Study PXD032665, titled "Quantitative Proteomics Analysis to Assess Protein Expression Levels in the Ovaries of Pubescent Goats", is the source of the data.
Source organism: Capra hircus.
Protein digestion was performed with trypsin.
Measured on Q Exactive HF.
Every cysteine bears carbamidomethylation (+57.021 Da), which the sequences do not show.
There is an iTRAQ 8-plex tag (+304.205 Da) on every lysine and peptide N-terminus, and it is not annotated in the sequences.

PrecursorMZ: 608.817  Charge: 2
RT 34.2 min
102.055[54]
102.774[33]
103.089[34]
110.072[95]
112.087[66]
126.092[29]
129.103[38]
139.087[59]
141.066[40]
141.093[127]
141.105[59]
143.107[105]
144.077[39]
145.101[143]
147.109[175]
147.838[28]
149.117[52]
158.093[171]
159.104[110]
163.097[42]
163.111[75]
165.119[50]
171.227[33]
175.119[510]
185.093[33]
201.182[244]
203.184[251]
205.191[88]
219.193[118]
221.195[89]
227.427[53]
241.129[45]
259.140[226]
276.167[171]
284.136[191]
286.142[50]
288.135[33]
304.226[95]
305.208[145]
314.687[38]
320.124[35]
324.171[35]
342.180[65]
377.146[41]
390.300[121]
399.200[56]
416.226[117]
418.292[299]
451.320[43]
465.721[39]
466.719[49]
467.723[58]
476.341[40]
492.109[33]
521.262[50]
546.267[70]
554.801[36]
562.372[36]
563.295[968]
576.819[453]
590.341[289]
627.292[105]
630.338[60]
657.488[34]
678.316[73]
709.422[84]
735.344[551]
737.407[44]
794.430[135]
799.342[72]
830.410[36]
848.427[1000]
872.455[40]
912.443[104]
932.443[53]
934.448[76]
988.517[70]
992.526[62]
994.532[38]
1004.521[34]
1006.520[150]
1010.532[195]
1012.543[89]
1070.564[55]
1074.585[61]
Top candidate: IGDFGM(ox)TR
Match probability: 0.99
Not ruled out: none found
Modifications: oxidation on M6; Elemental formula: C45[13C]7H85N14[15N]O16S; Monoisotopic mass: 1215.6225 Da; Cleavages seen: 6 of 7; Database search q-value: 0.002; Order not shown by the fragments: G2-D3
What each peak is:
| m/z | ion |
|---|---|
| 112.087 | Imm-R-NH3 |
| 158.093 | y1-NH3 |
| 175.119 | y1 |
| 259.140 | y2-NH3 |
| 276.167 | y2 |
| 320.124 | int GDF |
| 377.146 | int GDFG |
| 390.300 | a1 |
| 416.226 | y4-CH4SO |
| 418.292 | b1 |
| 563.295 | y5-CH4SO |
| 576.819 | precursor-CH4SO++ |
| 590.341 | b3 |
| 627.292 | y5 |
| 678.316 | y6-CH4SO |
| 709.422 | a4 |
| 735.344 | y7-CH4SO |
| 737.407 | b4 |
| 794.430 | b5 |
| 799.342 | y7 |